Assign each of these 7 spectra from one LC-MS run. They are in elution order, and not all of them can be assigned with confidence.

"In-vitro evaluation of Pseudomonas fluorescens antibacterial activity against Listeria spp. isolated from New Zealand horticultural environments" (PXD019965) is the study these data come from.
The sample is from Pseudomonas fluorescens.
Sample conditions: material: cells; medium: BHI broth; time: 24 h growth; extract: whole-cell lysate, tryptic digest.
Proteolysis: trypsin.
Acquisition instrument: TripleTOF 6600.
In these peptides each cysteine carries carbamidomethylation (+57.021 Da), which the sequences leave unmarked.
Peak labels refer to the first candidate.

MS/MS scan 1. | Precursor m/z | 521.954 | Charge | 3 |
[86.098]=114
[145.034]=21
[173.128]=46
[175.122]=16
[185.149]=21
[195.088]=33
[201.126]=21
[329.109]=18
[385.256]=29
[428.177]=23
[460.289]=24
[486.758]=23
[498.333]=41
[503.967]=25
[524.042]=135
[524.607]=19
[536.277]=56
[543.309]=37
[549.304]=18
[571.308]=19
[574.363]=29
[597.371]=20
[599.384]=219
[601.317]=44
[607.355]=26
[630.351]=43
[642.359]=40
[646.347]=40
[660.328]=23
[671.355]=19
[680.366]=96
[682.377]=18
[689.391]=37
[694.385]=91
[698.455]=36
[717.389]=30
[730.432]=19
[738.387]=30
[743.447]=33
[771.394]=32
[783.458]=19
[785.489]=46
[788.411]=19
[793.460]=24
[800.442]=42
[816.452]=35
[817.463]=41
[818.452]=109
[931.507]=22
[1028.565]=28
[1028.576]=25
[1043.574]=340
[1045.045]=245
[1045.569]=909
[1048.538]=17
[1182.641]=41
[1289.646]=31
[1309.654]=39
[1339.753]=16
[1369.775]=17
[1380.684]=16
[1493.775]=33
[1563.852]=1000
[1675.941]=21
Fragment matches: y(1) 175.122, y(5) 574.363, y(6) 689.391, y(7) 818.452, y(8) 931.507, y(9) 1028.576, y(12) 1369.775, b(2) 195.088, b(5) 536.277, y(7)-H2O 800.442, precursor 1563.852, imm L/I 86.098
Interpretation: GHLDIPLEDGTIKR [favoured]
Neutral mass: 1562.840 Da
Looks chimeric with: SLKEGQQVSFIATR/3 at m/z 521.95, with y(4) 460.289, y(5) 607.355, y(6) 694.385, y(7) 793.460

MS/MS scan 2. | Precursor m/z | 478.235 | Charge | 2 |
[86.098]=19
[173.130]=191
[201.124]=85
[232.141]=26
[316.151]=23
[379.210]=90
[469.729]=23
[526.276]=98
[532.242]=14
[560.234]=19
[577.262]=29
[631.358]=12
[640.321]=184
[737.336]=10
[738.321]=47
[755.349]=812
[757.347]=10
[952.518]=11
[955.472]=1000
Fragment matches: y(2) 232.141, y(3) 379.210, y(4) 526.276, y(5) 640.321, y(6) 755.349, b(2) 201.124, b(3) 316.151, b(5) 577.262, y(6)-H2O 737.336, y(6)-NH3 738.321, b(5)-NH3 560.234, a(2) 173.130, imm L/I 86.098
Interpretation: SLDNFFGR [secure]
Monoisotopic mass: 954.4559 Da
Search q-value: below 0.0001
Source protein: Small ribosomal subunit protein uS9 (rpsI, A0A0C1ZRF0)
Neutral mass: 954.455 Da

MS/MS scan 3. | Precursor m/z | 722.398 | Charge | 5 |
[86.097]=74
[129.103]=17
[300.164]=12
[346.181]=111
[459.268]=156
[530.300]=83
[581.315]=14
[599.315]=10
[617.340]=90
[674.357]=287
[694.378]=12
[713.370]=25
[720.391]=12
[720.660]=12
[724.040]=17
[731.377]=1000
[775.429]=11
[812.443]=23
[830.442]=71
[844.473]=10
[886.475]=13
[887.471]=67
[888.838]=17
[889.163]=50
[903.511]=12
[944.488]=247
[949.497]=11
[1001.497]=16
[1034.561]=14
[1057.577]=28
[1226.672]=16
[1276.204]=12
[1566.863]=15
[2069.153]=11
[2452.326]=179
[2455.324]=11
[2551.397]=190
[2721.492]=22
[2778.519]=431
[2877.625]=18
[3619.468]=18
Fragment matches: y(4) 346.181, y(5) 459.268, y(6) 530.300, y(7) 617.340, y(8) 674.357, y(9) 731.377, y(10) 830.442, y(11) 887.471, y(12) 944.488, y(13) 1057.577, y(25) 3+ 694.378, b(9) 1001.497, b(19) 2+ 1034.561, b(23) 3+ 775.429, b(25) 2452.326, b(25) 2+ 1226.672, b(26) 2551.397, b(26) 2+ 1276.204, b(27) 3+ 888.838, b(28) 2721.492, b(29) 2778.519, b(30) 2877.625, y(7)-H2O 599.315, y(7)-H2O 2+ 300.164, y(9)-H2O 713.370, y(10)-H2O 812.443, b(34)-NH3 2+ 1566.863, imm L/I 86.097
Interpretation: M[Oxidation]GTIESLRPVKIEGTKTPIGGAAGAVIGGVGGSAIGGGR [probable]
Monoisotopic mass: 3606.9516 Da
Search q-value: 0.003
Neutral mass: 3606.954 Da

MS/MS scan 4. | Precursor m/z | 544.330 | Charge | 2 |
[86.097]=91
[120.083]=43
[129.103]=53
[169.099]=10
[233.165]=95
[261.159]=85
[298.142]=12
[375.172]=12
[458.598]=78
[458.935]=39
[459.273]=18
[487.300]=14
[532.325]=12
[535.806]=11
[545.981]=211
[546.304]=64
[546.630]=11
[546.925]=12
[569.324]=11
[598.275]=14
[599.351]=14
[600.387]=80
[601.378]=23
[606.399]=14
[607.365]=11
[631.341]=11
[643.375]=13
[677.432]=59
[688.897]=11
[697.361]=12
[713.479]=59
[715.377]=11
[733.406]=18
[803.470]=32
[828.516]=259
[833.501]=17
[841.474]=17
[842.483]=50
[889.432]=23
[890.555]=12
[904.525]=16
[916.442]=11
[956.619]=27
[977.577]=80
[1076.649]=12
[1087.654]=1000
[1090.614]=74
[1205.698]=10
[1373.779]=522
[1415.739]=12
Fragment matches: y(6) 713.479, y(7) 828.516, y(8) 956.619, b(3) 375.172, b(6) 715.377, y(1)-H2O 129.103, b(6)-H2O 697.361, precursor 1087.654, imm L/I 86.097
Interpretation: MKDLLNLLK [probable]
Monoisotopic mass: 1086.6471 Da
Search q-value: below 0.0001
Source protein: DNA-directed RNA polymerase subunit beta' (rpoC, Q3K5Y2)
Neutral mass: 1086.645 Da

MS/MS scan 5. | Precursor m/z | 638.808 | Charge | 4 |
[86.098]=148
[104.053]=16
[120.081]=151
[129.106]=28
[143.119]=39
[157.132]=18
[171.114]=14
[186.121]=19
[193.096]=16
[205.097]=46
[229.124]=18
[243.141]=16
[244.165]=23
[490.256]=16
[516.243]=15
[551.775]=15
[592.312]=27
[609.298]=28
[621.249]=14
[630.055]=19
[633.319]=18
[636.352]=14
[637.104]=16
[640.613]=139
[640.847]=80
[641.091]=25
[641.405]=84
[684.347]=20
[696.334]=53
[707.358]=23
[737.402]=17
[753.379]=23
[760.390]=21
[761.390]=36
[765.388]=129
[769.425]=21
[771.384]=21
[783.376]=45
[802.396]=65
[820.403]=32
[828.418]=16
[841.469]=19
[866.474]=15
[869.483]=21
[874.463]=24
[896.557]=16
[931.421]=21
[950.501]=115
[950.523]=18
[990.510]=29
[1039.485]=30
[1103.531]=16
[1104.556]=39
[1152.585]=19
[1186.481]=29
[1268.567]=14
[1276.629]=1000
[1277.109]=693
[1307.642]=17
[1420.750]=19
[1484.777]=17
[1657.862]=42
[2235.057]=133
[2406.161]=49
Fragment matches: y(4) 490.256, y(6) 765.388, y(8) 950.501, y(11) 1307.642, y(12) 1420.750, y(13) 2+ 761.390, y(19) 2235.057, y(20) 3+ 783.376, y(21) 3+ 802.396, b(2) 205.097, imm L/I 86.098, imm M 104.053, imm F 120.081
Interpretation: FGIDMNTDHTLEEVGKQFDVTR [probable]
Monoisotopic mass: 2551.2013 Da
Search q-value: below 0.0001
Neutral mass: 2551.203 Da

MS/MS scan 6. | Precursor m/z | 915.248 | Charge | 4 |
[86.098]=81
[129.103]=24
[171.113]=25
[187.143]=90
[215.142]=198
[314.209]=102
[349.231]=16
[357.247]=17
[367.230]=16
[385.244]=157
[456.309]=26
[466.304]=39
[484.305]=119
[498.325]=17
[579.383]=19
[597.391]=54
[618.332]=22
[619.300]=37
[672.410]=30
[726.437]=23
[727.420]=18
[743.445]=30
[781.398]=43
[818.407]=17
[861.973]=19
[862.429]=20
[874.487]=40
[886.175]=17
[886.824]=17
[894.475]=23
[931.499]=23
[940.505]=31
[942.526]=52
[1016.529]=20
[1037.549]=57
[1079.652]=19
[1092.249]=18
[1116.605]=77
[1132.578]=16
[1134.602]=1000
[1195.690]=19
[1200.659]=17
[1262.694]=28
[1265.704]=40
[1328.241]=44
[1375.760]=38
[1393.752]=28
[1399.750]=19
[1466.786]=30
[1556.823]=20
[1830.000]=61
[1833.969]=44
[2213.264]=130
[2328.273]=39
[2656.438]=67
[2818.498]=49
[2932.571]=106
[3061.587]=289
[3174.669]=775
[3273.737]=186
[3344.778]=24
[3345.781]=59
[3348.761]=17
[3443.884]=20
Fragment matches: y(6) 672.410, y(7) 743.445, y(8) 874.487, y(9) 1037.549, y(10) 1134.602, y(11) 1262.694, y(12) 1375.760, y(20) 2213.264, y(21) 2328.273, y(24) 2+ 1328.241, y(25) 2818.498, y(26) 2932.571, y(26) 2+ 1466.786, y(27) 3061.587, y(28) 3174.669, y(29) 3273.737, y(30) 3344.778, y(31) 3443.884, b(2) 215.142, b(3) 314.209, b(4) 385.244, b(5) 484.305, b(6) 597.391, b(7) 726.437, y(10)-H2O 1116.605, b(4)-H2O 367.230, b(5)-H2O 466.304, b(6)-H2O 579.383, a(2) 187.143, VA internal 171.113, imm L/I 86.098, y(30) iso1 3345.781
Interpretation: TLVAVLENYQQADGSIRVPEVLKPYMAGVEVIR [secure]
Monoisotopic mass: 3656.9600 Da
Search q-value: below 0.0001
Source protein: Serine--tRNA ligase (serS, C3JY54)
Neutral mass: 3656.963 Da

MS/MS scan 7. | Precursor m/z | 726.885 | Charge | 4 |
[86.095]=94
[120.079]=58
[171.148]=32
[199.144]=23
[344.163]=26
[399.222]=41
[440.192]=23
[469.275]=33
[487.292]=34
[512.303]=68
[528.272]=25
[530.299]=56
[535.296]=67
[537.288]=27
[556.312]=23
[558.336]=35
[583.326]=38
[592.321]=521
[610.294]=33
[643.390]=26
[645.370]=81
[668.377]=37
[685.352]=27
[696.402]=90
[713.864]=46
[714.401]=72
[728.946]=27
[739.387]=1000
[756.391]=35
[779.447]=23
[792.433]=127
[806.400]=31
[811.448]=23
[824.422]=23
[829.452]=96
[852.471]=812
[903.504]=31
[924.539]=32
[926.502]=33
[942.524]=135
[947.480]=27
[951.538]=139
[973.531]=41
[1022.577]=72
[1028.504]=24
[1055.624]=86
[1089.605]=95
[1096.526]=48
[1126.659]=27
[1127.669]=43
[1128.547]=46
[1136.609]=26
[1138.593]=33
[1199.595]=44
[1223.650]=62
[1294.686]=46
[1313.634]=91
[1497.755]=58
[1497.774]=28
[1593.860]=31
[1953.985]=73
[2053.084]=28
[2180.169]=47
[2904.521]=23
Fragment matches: y(4) 535.296, y(5) 592.321, y(6) 739.387, y(7) 852.471, y(8) 951.538, y(9) 1022.577, y(10) 1136.609, y(11) 1223.650, y(12) 1294.686, b(2) 199.144, b(6) 469.275, b(8) 583.326, b(9) 696.402, b(11) 926.502, b(13) 1128.547, b(14) 1199.595, b(15) 1313.634, b(17) 1497.755, b(22) 1953.985, b(10)-H2O 779.447, a(2) 171.148, precursor 2904.521, imm L/I 86.095, imm F 120.079
Interpretation: VVGGGVGGITESDANLALASNAVLFGFNVR [secure]
Monoisotopic mass: 2903.5141 Da
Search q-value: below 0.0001
Source protein: Translation initiation factor IF-2 (infB, Q3KI84)
Neutral mass: 2903.511 Da